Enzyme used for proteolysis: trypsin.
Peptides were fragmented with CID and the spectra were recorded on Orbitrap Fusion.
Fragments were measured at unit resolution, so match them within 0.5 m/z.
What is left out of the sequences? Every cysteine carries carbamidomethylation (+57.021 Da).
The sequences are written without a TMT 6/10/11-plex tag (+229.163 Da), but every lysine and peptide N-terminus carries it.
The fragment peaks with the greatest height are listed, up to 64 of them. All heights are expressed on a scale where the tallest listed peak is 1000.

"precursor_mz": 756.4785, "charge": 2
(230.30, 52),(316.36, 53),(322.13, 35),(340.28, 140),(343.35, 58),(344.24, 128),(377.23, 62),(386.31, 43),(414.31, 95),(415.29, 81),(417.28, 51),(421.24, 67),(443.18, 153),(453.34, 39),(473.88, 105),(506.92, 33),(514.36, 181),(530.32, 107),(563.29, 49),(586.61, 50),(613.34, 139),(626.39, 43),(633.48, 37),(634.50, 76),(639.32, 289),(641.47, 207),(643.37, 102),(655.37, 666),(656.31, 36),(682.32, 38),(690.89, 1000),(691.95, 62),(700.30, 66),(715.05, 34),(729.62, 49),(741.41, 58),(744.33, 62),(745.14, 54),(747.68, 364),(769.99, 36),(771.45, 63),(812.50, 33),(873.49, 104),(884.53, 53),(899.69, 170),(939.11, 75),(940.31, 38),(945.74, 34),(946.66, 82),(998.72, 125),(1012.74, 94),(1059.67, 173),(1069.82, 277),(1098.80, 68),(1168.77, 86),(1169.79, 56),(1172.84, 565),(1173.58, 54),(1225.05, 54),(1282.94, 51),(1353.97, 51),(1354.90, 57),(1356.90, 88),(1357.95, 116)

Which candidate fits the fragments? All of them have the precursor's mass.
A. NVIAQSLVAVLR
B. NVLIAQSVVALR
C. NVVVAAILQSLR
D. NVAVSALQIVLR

D. For the b and y ions, the match counts are 5 for A, 6 for B, 7 for C and 15 for D.

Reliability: high, 99%
Fragment matches: 747.68 is parent-H2O^2+ | 1069.82 is y10 | 514.36 is b3 | 899.69 is y8 | 443.18 is b2 | 613.34 is b4 | 344.24 is b1 | 998.72 is y9 | 1012.74 is b8 | 1168.77 is y11 | 700.30 is b5 | 771.45 is b6 | 741.41 is y6 | 1169.79 is y11 isotope | 316.36 is a1 | 884.53 is b7 | 682.32 is b5-H2O | 812.50 is y7